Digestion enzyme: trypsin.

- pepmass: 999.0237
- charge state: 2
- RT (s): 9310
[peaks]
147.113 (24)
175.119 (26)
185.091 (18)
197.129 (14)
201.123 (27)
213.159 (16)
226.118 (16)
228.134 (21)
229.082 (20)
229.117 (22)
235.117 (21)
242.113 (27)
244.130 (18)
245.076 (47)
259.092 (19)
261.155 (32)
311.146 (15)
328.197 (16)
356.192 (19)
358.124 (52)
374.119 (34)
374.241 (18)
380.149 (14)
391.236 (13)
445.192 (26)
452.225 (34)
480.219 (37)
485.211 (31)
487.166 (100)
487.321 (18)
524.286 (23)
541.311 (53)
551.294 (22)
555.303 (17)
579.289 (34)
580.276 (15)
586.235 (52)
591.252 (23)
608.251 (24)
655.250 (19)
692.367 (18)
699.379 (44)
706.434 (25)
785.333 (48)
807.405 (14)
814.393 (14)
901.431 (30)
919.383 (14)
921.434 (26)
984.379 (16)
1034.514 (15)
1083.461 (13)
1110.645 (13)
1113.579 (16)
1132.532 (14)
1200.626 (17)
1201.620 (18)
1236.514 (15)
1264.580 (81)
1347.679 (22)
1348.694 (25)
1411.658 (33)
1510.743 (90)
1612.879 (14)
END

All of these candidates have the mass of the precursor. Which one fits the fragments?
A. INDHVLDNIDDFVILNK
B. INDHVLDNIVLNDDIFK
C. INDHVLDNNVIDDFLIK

A, sequence INDHVLDNIDDFVILNK. Matched b and y ions stand at 14 for A, 8 for B and 7 for C.

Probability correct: 0.99
Peak labels:
147.11	y1
228.13	b2
244.13	y2-NH3
261.16	y2
374.24	y3
452.23	b8-H2O(2+)
480.22	b4
487.32	y4
551.29	a5
579.29	b5
692.37	b6
807.41	b7
921.43	b8
1034.51	b9
1132.53	b10-NH3
1264.58	b11
1411.66	b12
1510.74	b13